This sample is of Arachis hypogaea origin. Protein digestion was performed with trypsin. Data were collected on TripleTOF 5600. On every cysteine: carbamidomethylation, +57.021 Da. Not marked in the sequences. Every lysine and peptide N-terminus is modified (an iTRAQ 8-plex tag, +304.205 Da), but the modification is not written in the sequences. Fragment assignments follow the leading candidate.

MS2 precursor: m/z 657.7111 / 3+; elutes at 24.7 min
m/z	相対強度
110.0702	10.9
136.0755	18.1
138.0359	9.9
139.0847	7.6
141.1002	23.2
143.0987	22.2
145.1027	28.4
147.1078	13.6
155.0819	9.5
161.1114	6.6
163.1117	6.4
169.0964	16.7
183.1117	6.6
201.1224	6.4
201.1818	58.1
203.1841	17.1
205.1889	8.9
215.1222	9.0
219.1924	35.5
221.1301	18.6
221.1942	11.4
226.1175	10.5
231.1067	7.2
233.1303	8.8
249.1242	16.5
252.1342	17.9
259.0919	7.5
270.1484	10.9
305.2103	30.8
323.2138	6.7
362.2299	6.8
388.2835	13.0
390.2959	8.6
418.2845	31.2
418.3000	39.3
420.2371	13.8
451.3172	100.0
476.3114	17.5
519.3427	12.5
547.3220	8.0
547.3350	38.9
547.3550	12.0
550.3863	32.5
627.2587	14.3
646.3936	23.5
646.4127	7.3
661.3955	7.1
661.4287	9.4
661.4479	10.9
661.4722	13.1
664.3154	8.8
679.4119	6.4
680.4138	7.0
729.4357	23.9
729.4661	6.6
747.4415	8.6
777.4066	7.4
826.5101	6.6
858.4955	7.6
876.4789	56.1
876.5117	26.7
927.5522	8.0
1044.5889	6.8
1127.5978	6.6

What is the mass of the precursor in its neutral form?
Evaluating 3 × (m/z − 1.00728) gives 1970.111 Da.

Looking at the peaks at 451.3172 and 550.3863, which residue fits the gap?
The match is valine (V): gap 99.0691, residue mass 99.0684.

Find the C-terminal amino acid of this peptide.
K, lysine.

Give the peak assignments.
mz,ion
451.3172,y1 +K
550.3863,y2 +V
826.5101,y4 +FE
927.5522,y5 +T
777.4066,y11^2+
418.3000,b1 +I
547.3350,b2 +E
646.4127,b3 +V
747.4415,b4 +T
876.5117,b5 +E
1044.5889,b7 +PA
661.4287,y3-H2O
729.4357,b4-H2O
858.4955,b5-H2O
390.2959,a1
519.3427,a2
305.2103,intact tag

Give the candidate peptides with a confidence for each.
IEVTEPATFEVK 99%

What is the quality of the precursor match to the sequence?
Calculated m/z 657.7135 implies an error of -3.6 ppm.